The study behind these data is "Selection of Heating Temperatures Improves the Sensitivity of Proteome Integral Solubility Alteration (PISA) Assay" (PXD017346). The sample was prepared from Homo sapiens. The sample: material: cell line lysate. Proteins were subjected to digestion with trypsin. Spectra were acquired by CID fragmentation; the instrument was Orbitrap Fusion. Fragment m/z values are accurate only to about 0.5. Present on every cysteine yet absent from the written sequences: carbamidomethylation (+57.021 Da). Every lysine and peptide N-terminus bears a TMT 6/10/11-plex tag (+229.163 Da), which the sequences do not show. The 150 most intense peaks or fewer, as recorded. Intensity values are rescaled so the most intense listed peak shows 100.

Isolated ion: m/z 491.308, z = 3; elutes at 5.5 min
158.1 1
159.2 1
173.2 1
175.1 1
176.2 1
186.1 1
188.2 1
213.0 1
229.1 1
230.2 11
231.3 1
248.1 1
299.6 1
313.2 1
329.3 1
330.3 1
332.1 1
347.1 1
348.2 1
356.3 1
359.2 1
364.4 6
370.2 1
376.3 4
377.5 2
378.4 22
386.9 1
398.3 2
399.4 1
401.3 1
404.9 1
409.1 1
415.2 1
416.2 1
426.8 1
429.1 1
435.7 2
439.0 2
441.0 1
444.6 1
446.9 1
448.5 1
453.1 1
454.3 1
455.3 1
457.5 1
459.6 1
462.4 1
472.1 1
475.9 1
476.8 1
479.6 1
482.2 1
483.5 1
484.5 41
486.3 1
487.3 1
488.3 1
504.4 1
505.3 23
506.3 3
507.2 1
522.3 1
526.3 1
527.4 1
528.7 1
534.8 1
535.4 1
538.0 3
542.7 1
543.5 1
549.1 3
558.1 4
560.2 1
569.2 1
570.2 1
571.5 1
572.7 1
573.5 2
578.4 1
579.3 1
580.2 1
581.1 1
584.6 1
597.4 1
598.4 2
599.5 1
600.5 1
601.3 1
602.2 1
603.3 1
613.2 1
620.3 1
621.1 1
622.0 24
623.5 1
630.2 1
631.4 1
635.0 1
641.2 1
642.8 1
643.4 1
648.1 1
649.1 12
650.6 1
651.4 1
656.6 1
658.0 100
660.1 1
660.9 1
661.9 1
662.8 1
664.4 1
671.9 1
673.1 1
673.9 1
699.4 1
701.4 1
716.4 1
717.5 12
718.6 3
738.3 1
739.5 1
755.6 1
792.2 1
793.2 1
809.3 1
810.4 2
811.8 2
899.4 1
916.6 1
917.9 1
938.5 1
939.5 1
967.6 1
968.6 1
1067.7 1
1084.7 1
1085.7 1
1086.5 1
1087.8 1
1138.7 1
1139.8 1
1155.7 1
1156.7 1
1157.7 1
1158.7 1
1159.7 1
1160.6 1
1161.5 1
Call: PAKPDEK (almost certain)
Modifications: only the fixed ones | Elemental formula: C58[13C]12H117N12[15N]3O18
Assignments: y1 at 376.3 | b3²⁺ at 378.4 | b2 at 398.3 | b2 iso1 at 399.4 | b5²⁺ at 484.5 | y2 at 505.3 | y2 iso1 at 506.3 | y5²⁺ at 538.0 | b6²⁺ at 549.1 | y6²⁺ at 573.5 | y4 at 717.5 | y4 iso1 at 718.6